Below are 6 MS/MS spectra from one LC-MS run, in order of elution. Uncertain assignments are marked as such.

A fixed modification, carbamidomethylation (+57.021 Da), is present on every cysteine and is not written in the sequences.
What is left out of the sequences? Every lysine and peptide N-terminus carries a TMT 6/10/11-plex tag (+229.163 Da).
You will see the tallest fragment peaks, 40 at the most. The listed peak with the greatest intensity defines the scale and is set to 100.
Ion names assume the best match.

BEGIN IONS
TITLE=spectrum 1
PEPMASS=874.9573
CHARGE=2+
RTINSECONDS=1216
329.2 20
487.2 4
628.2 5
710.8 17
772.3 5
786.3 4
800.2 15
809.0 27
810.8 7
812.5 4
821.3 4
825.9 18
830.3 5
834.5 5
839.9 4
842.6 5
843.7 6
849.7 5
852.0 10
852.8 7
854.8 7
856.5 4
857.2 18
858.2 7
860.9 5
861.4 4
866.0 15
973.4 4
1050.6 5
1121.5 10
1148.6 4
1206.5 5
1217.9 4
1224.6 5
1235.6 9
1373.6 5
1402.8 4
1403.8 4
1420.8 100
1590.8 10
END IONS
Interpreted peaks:
1420.8  b11
329.2  y3
866.0  prec-H2O++
1121.5  b8
1235.6  b9
1206.5  y11
628.2  y6
1050.6  b7
834.5  b5
1402.8  b11-H2O
Match: LVTYQTDANGQPVN
Certainty: 90%
Modifications: only the fixed ones
Chemical formula: C73[13C]4H122N19[15N]O26
Matched intensity: 44%
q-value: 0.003

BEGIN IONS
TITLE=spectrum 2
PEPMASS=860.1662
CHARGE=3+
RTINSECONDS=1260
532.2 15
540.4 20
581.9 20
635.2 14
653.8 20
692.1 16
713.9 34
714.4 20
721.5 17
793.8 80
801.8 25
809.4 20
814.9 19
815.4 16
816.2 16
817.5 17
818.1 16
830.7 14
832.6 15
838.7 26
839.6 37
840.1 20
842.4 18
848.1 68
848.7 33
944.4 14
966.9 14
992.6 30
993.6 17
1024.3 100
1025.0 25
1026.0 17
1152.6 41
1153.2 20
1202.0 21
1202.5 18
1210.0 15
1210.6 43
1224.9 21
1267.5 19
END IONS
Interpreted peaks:
1024.3  b14++
793.8  y11++
1152.6  b16++
992.6  b7
1202.5  b17++
993.6  b7 isotope
817.5  b10++
966.9  b13++
944.4  y8
Match: ALRPLPDKFHGLQDQEVR with an M+1 precursor
Certainty: 60%
Also possible: other, probability 40%

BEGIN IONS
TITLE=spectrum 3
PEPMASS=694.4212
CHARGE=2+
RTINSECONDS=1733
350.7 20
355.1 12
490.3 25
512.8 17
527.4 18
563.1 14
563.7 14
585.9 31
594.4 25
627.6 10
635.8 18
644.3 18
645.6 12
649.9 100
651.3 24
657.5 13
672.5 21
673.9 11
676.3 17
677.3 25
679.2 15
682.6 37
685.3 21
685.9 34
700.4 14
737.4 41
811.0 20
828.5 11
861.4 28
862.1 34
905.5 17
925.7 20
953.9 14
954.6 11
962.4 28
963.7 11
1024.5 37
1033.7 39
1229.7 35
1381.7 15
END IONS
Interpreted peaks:
649.9  b10++
737.4  b5
1033.7  b8
685.9  prec-H2O++
585.9  b9++
861.4  y8
651.3  y6
527.4  b3
905.5  b7
355.1  y3
Match: LIAPLPAQHQA
Certainty: 99%
Modifications: only the fixed ones
Chemical formula: C61[13C]4H107N16[15N]O16
Matched intensity: 37%
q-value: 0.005

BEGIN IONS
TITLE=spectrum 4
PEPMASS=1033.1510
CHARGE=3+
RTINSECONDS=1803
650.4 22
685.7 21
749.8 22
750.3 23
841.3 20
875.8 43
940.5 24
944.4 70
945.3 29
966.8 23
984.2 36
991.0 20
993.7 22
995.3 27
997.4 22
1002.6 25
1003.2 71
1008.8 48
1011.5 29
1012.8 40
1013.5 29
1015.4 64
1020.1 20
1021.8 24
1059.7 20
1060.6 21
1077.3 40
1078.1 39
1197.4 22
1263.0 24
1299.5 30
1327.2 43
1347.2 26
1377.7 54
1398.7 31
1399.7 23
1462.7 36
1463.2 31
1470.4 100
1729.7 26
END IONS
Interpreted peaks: none
Match: none found

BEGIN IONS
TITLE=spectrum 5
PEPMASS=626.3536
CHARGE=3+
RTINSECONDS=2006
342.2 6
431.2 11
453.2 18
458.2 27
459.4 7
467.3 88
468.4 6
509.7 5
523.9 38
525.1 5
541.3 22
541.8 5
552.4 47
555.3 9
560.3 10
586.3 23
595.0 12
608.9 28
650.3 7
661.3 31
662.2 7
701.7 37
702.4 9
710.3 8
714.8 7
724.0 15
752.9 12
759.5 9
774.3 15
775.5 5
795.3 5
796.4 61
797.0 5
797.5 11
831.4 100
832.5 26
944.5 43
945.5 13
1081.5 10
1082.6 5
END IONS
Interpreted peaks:
831.4  y9
467.3  b6++
796.4  b5
552.4  b8++
944.5  y10
523.9  b7++
661.3  y7
608.9  b9++
458.2  b2
832.5  y9 isotope
586.3  b3
541.3  y11++
724.0  b11++
774.3  y8
945.5  y10 isotope
431.2  y5
1081.5  y11
560.3  y6
759.5  b12++
710.3  y14++
650.3  b10-H2O++
662.2  y7 isotope
714.8  b11-H2O++
1082.6  y11 isotope
Match: IDQPLHLGITEAGGAR
Certainty: 99%
Modifications: only the fixed ones
Chemical formula: C79[13C]4H138N23[15N]O25
Matched intensity: 80%
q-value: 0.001

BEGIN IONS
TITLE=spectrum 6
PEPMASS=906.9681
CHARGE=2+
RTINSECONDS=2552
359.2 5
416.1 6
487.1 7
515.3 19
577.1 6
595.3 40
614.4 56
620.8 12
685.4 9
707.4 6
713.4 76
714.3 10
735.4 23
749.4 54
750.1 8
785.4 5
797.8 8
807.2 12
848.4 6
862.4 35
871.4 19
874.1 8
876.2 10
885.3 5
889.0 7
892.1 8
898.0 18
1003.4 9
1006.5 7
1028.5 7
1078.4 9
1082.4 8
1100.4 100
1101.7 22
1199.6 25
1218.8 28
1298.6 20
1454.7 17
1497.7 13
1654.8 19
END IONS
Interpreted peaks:
1100.4  y10
713.4  b5
614.4  b4
595.3  y5
1218.8  b10
1199.6  y11
1298.6  y12
515.3  b3
898.0  prec-H2O++
1454.7  y14
1497.7  b12
807.2  y7
714.3  b5 isotope
685.4  a5
1003.4  y9
1082.4  y10-H2O
1006.5  b8
416.1  b2
577.1  y5-H2O
359.2  b1
Match: EGVVVPPVPDQEPEA plus a sodium ion in place of a proton (+21.982 Da), site not determined
Certainty: 90%

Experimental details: The sample originates from Escherichia coli. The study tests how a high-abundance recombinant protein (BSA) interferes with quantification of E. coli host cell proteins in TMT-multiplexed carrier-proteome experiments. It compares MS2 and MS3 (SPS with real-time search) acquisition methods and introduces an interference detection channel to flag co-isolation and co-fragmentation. Sample details: strain: DH5-alpha; material: cell lysate digest; medium: LB broth. Digestion: trypsin. Spectra were recorded on Orbitrap Fusion using CID fragmentation. MS2 resolution: low (0.5 m/z tolerance).